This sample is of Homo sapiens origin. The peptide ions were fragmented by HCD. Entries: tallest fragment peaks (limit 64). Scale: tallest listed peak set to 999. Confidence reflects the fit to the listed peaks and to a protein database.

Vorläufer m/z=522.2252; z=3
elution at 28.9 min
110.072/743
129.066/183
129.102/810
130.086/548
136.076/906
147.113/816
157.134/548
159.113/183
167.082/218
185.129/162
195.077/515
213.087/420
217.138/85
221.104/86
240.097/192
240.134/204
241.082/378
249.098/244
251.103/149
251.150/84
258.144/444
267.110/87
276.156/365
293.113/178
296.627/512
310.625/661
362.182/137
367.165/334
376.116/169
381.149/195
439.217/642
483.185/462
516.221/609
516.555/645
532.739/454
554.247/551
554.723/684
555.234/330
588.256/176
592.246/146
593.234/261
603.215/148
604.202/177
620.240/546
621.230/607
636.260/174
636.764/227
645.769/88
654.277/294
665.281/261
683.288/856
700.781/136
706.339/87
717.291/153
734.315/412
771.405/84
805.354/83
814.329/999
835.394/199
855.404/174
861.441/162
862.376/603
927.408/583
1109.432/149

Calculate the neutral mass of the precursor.
A neutral mass of 1563.654 Da follows from (m/z − 1.00728) × 3.

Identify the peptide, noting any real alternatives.
QENEHLMEDYEK (0.99)

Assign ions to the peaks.
110.07 immonium H, 129.10 y1-H2O, 130.09 y1-NH3, 136.08 immonium Y, 147.11 y1, 240.10 b2-H2O, 241.08 b2-NH3, 249.10 int. EH-H2O, 251.15 int. HL, 258.14 y2-H2O, 267.11 int. EH, 276.16 y2, 293.11 int. YE, 310.63 b5-H2O++, 367.17 b6-H2O++, 376.12 int. MED, 381.15 int. NEH, 439.22 y3, 483.19 b4-H2O, 516.22 precursor-H2O+++, 516.56 precursor-H2O+++ isotope, 532.74 y8++, 554.25 y4, 554.72 b9-H2O++, 588.26 y9-H2O++, 620.24 b5-H2O, 621.23 b5-NH3, 645.77 y10-NH3++, 654.28 y10++, 665.28 y5-H2O, 683.29 y5, 700.78 b11-H2O++, 734.32 b6-NH3, 814.33 y6, 927.41 y7

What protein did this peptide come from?
Alpha-actinin-4 (ACTN4, O43707), residues 289 to 300.